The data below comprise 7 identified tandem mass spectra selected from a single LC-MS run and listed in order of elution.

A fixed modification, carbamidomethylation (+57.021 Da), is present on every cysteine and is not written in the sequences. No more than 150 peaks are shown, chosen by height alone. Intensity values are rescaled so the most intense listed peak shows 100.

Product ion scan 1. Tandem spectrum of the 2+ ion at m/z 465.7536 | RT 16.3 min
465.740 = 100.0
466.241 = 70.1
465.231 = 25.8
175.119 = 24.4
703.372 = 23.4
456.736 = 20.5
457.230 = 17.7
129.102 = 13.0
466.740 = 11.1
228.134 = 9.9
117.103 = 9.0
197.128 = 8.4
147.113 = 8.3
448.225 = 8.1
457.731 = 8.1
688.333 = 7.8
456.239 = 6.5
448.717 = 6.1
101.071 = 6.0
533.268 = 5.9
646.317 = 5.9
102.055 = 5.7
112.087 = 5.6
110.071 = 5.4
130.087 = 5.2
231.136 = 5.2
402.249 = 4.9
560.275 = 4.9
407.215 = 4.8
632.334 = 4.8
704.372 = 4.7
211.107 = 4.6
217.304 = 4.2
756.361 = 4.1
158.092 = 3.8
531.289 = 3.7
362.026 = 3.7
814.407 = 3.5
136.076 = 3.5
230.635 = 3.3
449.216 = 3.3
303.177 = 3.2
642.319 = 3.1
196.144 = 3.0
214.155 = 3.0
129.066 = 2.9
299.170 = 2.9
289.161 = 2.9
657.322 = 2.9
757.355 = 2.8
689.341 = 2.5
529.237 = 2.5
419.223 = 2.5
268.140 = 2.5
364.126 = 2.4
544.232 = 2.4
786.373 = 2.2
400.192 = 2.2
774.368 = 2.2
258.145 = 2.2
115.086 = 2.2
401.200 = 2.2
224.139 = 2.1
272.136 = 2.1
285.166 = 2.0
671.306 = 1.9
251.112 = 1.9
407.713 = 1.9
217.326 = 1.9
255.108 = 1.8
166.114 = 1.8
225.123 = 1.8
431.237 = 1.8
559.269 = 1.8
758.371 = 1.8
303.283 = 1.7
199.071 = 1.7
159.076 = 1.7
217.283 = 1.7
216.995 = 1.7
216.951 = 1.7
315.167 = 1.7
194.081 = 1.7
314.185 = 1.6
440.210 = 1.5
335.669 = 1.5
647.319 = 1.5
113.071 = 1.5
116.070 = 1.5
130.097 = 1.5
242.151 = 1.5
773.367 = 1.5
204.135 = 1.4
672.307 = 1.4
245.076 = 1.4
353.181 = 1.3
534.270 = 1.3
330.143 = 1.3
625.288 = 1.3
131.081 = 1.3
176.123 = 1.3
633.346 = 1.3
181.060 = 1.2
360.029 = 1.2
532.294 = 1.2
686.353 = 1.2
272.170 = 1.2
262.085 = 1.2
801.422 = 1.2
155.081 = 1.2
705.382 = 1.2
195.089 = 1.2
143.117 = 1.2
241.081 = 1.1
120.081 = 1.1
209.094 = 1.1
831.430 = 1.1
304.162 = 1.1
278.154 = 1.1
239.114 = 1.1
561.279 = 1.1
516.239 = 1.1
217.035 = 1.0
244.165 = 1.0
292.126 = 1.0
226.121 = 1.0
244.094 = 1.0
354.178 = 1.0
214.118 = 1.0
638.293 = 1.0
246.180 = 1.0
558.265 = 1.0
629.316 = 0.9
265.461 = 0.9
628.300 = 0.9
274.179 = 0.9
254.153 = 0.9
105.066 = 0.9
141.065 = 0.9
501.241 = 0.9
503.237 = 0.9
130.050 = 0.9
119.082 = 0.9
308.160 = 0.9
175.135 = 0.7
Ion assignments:
101.07  imm. Q
129.10  y1-H2O
130.09  y1-NH3
147.11  y1
204.14  y2
211.11  b2-NH3
228.13  b2
299.17  b3
308.16  y6-NH3++
314.19  y3-H2O
315.17  y3-NH3
330.14  int. NSQ
407.22  y8-H2O++
419.22  y4
516.24  y5-NH3
533.27  y5
534.27  y5 13C
632.33  y6
686.35  y7-NH3
703.37  y7
704.37  y7 13C
705.38  y7 13C2
814.41  y8-NH3
831.43  y8
Putative peptide: VQAVNSQGK
Confidence: 99%
Next best: none
Formula: C38H67N13O14

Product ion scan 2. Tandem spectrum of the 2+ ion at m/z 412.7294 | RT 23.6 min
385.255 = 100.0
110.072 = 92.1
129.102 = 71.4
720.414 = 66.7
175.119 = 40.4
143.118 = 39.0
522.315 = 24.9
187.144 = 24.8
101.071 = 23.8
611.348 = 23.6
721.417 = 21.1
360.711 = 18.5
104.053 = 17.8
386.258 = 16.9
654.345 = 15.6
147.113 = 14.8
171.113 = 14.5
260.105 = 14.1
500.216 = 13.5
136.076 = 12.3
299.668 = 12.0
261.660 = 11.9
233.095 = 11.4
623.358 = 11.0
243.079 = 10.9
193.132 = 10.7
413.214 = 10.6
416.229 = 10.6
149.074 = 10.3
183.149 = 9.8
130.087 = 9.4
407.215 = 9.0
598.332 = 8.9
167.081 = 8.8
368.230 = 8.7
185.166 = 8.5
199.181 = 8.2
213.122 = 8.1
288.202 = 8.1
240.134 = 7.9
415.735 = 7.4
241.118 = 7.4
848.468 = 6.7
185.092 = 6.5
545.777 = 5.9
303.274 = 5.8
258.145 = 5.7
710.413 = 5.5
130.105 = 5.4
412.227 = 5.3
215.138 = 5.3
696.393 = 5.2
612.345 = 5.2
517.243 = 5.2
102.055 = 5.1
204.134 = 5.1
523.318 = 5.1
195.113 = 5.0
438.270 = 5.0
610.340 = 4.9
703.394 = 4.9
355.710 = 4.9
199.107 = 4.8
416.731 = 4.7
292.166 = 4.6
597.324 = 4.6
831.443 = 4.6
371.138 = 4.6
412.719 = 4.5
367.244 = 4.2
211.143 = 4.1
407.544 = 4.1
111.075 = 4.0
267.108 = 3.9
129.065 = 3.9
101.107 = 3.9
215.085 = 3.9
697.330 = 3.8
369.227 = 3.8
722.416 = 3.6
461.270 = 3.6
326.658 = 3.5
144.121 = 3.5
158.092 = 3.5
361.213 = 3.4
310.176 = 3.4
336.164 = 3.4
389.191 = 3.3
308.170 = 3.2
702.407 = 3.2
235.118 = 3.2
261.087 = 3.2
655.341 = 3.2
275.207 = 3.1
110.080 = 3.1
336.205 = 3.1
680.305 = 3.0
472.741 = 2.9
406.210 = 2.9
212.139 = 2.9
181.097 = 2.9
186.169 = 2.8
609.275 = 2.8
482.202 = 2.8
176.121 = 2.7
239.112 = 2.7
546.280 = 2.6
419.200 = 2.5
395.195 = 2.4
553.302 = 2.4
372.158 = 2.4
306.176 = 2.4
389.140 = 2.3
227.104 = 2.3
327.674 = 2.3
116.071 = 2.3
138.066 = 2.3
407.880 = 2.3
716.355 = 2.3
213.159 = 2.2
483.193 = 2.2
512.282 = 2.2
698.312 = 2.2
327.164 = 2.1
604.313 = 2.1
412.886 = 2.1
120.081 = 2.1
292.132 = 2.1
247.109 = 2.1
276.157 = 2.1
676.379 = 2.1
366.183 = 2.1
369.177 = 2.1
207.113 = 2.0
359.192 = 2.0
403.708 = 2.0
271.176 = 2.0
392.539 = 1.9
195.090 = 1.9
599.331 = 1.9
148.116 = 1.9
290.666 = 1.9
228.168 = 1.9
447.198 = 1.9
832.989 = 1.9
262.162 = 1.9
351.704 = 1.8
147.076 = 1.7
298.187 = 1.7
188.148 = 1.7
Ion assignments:
101.11  imm. K
129.10  y1-H2O
130.09  y1-NH3
130.11  y1-H2O 13C
136.08  imm. Y
143.12  a2
144.12  a2 13C
147.11  y1
148.12  y1 13C
171.11  b2
275.21  y2
327.67  y5++
369.18  b4-H2O
438.27  y3
553.30  y4
654.35  y5
Putative peptide: GITDYKK
Confidence: 90%
Next best: none
Formula: C37H61N9O12

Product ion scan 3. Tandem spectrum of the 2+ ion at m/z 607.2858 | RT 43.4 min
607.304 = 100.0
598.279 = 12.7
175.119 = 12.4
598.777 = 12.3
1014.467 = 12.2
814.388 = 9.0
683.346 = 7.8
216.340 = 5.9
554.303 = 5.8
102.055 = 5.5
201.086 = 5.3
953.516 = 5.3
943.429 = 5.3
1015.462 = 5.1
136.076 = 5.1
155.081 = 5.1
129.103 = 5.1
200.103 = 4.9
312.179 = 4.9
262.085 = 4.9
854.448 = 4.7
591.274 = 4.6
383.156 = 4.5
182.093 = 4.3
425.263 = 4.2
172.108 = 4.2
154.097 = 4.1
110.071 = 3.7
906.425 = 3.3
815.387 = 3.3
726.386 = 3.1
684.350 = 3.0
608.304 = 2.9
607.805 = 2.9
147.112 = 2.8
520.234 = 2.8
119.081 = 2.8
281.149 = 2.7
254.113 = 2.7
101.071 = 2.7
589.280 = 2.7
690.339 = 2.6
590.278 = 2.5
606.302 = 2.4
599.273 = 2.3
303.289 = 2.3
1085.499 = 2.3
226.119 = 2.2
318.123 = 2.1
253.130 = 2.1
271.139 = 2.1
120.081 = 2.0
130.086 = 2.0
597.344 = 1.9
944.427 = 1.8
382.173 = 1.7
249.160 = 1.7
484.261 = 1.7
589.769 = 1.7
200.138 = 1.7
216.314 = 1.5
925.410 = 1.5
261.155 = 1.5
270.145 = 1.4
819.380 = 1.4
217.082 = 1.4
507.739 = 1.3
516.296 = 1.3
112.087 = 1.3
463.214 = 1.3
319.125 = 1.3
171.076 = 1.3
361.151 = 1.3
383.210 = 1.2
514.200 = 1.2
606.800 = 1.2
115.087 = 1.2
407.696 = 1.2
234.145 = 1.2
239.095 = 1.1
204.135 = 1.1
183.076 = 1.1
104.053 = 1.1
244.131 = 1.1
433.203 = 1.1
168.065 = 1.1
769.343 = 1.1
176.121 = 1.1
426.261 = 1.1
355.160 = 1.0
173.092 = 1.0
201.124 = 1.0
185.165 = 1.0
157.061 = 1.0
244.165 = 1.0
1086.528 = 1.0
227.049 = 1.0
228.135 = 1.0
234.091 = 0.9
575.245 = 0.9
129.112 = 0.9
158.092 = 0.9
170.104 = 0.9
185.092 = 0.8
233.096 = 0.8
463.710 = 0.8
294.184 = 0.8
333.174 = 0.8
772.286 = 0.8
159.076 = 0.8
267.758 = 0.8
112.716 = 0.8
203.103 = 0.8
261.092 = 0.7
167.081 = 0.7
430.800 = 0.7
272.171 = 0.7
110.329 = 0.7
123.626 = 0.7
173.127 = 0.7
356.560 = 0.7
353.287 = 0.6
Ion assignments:
101.07  a1
102.06  imm. E
104.05  imm. M
110.07  imm. H
112.09  imm. R-NH3
158.09  y1-NH3
172.11  a2
173.09  int. AE-CO
175.12  y1
176.12  y1 13C
182.09  b2-H2O
183.08  b2-NH3
200.10  b2
201.09  int. AE
233.10  int. EM-CO
253.13  b3-H2O
254.11  b3-NH3
261.09  int. EM
271.14  b3
312.18  y2
333.17  y5-H2O++
382.17  b4-H2O
383.16  b4-NH3
407.70  y6++
425.26  y3
463.21  y7-H2O++
463.71  y7-NH3++
507.74  y8++
514.20  b5-NH3
520.23  b9++
554.30  y4
598.28  precursor-H2O++
598.78  precursor-H2O++ 13C
599.27  precursor-H2O++ 13C2
683.35  y5
684.35  y5 13C
772.29  b7-NH3
814.39  y6
815.39  y6 13C
925.41  y7-H2O
943.43  y7
944.43  y7 13C
1014.47  y8
1015.46  y8 13C
1085.50  y9
Putative peptide: QAAEMEELHR
Confidence: 99%
Next best: none
Formula: C49H80N16O18S

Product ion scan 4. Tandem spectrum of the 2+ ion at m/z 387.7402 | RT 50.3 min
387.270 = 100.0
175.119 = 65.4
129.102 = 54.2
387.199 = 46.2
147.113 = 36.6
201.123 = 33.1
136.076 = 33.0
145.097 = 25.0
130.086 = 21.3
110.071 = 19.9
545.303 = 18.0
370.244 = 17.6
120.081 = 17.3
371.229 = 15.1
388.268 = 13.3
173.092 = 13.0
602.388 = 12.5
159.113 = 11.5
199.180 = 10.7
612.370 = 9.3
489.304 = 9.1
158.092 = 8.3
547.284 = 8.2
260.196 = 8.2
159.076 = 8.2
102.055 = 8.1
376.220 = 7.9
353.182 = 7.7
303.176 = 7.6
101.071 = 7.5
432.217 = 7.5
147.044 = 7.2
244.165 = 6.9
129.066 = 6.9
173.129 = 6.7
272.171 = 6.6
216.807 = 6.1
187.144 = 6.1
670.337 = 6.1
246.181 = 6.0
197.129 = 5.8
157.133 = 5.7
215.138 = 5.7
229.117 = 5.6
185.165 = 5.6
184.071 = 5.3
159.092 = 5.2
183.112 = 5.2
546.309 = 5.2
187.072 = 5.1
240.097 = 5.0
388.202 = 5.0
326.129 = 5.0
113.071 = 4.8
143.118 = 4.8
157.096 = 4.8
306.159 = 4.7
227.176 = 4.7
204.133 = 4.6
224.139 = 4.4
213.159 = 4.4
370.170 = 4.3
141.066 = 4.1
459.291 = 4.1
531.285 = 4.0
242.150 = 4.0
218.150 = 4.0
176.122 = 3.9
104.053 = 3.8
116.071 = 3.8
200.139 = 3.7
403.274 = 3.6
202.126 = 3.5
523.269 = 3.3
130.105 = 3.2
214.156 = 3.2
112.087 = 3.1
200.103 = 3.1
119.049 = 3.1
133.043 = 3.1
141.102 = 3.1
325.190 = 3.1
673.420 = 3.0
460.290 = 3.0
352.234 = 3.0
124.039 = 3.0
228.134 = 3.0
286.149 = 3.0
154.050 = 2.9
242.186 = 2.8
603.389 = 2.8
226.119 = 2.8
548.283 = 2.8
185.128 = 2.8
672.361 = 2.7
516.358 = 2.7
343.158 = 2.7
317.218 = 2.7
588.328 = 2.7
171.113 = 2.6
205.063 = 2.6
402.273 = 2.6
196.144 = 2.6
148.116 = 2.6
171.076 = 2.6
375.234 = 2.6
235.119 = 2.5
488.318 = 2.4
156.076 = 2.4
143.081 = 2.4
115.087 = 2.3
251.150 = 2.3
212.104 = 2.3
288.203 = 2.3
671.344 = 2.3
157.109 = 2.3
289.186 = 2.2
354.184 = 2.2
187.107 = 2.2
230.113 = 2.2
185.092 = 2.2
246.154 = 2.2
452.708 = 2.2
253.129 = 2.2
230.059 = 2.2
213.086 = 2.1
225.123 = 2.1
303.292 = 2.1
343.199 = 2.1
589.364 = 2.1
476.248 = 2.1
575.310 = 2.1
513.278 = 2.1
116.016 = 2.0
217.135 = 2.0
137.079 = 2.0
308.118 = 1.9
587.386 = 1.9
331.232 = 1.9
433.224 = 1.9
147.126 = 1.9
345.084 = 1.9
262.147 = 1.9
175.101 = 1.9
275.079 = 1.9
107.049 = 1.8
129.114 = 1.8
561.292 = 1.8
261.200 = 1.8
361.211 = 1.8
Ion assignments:
129.10  y1-H2O
130.09  y1-NH3
130.11  y1-H2O 13C
145.10  a2
147.11  y1
148.12  y1 13C
173.09  b2
200.14  y2-H2O
201.12  y2-NH3
202.13  y2-NH3 13C
212.10  int. SAA-H2O
218.15  y2
230.11  int. SAA
289.19  y3
343.20  int. LSAA
376.22  y4
489.30  y5
602.39  y6
603.39  y6 13C
673.42  y7
Putative peptide: TALLSAAK
Confidence: 99%
Next best: none
Formula: C34H63N9O11

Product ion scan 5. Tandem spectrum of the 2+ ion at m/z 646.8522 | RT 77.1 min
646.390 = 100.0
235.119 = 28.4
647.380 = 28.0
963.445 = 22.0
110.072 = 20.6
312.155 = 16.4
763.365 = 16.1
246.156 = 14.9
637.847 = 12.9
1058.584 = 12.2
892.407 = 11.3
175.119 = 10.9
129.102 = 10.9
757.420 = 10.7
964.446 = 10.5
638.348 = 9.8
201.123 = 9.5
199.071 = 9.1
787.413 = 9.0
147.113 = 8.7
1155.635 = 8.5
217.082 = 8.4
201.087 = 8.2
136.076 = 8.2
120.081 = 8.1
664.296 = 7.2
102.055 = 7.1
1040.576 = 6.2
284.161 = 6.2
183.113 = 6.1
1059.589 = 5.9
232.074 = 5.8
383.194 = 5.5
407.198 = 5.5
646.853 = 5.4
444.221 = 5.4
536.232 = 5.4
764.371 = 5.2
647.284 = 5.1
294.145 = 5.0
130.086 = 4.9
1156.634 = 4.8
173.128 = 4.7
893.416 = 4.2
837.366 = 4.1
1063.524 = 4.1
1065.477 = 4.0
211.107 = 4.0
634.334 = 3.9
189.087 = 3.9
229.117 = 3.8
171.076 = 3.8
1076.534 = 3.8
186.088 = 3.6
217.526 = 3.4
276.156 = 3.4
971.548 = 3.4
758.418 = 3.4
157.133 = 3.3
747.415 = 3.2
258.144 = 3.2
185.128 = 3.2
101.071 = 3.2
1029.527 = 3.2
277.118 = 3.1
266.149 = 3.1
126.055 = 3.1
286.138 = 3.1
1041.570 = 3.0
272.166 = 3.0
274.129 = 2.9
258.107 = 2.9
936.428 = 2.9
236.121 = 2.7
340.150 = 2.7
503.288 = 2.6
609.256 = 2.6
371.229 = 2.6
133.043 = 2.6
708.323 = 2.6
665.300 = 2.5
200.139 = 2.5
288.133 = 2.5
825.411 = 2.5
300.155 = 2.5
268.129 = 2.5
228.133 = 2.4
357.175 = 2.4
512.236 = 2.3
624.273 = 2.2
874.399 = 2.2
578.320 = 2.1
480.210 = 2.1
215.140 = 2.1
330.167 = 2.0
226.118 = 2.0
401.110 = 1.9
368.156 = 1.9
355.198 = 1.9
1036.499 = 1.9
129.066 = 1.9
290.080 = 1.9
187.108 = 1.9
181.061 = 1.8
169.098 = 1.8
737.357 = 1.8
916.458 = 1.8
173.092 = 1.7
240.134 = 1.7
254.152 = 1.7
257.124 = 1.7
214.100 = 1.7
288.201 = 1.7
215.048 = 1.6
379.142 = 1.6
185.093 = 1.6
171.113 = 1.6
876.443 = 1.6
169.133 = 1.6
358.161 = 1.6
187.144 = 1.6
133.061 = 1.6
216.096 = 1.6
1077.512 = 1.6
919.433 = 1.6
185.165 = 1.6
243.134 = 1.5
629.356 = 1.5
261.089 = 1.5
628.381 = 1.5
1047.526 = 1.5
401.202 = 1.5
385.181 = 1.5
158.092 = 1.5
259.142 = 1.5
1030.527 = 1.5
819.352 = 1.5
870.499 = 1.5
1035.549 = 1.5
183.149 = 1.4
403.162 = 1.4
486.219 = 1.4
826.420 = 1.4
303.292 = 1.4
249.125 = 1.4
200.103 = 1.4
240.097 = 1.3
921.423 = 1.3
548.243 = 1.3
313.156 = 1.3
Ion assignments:
110.07  imm. H
158.09  y1-NH3
175.12  y1
235.12  b2
236.12  b2 13C
246.16  y2
268.13  int. PST-H2O
286.14  int. PST
578.32  y11++
637.85  precursor-H2O++
638.35  precursor-H2O++ 13C
646.85  precursor++
757.42  y7
758.42  y7 13C
870.50  y8
971.55  y9
1029.53  b10-H2O
1030.53  b10-H2O 13C
1040.58  y10-H2O
1041.57  y10-H2O 13C
1058.58  y10
1059.59  y10 13C
1155.64  y11
1156.63  y11 13C
Putative peptide: HPSTLPVISDAR
Confidence: 99%
Next best: none
Formula: C56H93N17O18
Apparently also in the isolation window: ESIAEVQEMEK (2+), giving y1 147.11, b2 217.08, y2 276.16, b3 330.17, b4 401.20, y3 407.20, y5 664.30, y6 763.37, y7 892.41, y8 963.45, y9 1076.53

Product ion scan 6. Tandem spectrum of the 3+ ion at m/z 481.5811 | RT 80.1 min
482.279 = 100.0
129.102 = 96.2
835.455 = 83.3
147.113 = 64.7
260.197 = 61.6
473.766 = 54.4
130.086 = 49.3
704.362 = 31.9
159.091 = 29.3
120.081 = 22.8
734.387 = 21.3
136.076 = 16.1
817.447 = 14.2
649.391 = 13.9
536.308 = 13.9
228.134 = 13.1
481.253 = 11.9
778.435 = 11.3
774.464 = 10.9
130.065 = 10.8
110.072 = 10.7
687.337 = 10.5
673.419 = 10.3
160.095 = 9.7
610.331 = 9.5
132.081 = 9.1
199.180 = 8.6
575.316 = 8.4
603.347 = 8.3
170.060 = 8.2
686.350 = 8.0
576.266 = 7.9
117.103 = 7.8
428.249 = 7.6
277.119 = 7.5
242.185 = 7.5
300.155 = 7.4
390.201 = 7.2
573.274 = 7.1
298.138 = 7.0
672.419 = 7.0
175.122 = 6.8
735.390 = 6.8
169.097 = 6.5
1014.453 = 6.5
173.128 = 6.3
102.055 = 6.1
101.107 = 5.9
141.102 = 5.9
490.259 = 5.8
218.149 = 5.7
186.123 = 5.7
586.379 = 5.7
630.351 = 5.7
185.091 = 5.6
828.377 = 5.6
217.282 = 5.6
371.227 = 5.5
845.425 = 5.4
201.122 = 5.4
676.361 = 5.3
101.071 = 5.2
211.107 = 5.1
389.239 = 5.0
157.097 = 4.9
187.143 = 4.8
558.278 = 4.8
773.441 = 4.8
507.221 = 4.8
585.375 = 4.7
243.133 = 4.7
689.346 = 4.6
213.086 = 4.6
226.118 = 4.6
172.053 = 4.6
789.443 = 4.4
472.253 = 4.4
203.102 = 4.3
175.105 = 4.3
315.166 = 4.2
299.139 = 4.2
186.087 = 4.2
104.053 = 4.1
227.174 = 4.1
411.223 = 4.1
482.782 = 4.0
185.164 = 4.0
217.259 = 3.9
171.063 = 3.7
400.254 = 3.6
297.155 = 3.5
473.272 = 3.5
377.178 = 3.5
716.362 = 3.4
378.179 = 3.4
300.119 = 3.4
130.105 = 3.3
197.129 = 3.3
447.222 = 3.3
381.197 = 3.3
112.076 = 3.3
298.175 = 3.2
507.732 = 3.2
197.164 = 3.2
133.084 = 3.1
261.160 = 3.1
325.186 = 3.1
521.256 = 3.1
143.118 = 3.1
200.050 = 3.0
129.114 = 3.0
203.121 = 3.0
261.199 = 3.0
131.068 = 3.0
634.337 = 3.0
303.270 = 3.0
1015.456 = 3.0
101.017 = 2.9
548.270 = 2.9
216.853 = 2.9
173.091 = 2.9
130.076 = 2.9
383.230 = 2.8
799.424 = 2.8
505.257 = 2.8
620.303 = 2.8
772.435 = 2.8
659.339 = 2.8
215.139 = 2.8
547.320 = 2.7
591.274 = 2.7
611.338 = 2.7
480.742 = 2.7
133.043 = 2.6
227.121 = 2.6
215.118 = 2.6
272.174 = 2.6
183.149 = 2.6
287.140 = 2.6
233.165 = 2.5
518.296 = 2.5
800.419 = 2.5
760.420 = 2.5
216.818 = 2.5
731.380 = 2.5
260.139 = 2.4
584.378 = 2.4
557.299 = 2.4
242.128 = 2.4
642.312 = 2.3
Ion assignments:
101.11  imm. K
102.06  imm. E
110.07  imm. H
129.10  y1-H2O
130.09  y1-NH3
147.11  y1
159.09  imm. W
175.11  a2
185.09  b2-H2O
201.12  y2-NH3
203.10  b2
218.15  y2
298.18  b3-H2O
505.26  y5
507.73  y9++
642.31  y6
828.38  y8
1014.45  y9
1015.46  y9 13C
Putative peptide: TTIIWDAHTGEAK
Confidence: 90%
Next best: none
Formula: C64H99N17O21
Apparently also in the isolation window: KGEIFELK (2+), giving b2 186.12, y2 260.20, b3 315.17, y3 389.24, b4 428.25, y4 536.31, b5 575.32, y5 649.39, y6 778.44, y7 835.46

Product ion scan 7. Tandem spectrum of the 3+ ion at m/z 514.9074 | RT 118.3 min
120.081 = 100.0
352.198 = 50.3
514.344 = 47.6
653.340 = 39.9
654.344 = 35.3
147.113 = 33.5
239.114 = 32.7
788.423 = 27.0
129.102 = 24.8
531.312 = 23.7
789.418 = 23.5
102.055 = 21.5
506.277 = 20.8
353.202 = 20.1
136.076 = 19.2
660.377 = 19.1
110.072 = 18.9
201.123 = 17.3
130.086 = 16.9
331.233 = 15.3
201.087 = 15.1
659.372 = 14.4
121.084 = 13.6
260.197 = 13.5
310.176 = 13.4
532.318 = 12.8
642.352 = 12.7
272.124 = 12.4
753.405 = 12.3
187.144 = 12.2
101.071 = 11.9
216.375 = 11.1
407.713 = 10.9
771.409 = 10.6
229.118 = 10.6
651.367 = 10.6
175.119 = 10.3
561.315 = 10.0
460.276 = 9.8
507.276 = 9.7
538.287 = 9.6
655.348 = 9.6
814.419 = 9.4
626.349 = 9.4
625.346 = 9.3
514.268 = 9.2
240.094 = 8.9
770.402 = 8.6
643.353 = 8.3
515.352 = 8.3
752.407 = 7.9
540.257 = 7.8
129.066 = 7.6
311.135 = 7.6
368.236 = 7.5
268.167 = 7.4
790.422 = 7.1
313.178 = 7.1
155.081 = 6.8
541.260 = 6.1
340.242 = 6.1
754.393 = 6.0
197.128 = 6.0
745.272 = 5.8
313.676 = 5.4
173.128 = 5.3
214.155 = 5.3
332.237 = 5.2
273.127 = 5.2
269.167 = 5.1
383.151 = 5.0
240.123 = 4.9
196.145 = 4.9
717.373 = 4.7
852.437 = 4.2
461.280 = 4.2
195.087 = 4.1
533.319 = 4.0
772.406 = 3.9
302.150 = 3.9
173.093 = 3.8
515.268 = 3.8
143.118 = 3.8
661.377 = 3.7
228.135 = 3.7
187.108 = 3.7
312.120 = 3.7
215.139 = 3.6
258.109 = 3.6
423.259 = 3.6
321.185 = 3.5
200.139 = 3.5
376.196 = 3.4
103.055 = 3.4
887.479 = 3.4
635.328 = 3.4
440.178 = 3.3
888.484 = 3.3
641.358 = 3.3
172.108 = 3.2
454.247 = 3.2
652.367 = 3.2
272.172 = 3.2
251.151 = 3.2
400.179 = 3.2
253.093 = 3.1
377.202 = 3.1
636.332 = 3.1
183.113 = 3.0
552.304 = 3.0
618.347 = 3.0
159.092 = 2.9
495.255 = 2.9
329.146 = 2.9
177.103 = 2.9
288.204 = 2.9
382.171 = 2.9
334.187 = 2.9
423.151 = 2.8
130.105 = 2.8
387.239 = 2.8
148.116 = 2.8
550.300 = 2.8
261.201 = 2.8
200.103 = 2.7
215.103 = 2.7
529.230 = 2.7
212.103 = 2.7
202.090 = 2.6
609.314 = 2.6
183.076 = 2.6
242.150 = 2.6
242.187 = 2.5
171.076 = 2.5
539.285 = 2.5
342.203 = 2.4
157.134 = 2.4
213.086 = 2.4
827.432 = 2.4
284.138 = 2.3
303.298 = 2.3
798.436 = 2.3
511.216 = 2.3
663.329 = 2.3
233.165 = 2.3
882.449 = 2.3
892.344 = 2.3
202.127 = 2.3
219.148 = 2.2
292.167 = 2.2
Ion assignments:
101.07  imm. Q
110.07  imm. H
120.08  imm. F
121.08  imm. F 13C
129.10  y1-H2O
130.09  y1-NH3
130.11  y1-H2O 13C
136.08  imm. Y
147.11  y1
148.12  y1 13C
292.17  y2-H2O
310.18  y2
342.20  int. LDI
423.26  y3
538.29  y4
651.37  y5
652.37  y5 13C
745.27  b6
798.44  y6
892.34  b7
Putative peptide: FDHQCGFLDIYK
Confidence: 99%
Next best: none
Formula: C71H99N17O20S
Apparently also in the isolation window: THLPGFVEQAEALK (3+), giving b2 239.11, y2 260.20, y3 331.23, b3 352.20, y4 460.28, y5 531.31, b6 653.34, y6 659.37, b7 752.41, y8 887.48

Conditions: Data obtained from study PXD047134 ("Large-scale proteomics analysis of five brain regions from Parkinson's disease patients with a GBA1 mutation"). This one is from Homo sapiens. Experimental condition: material: brain tissue; clinical group: idiopathic Parkinson's disease. Digestion: trypsin. Fragment spectra were generated by HCD and measured on Q Exactive HF.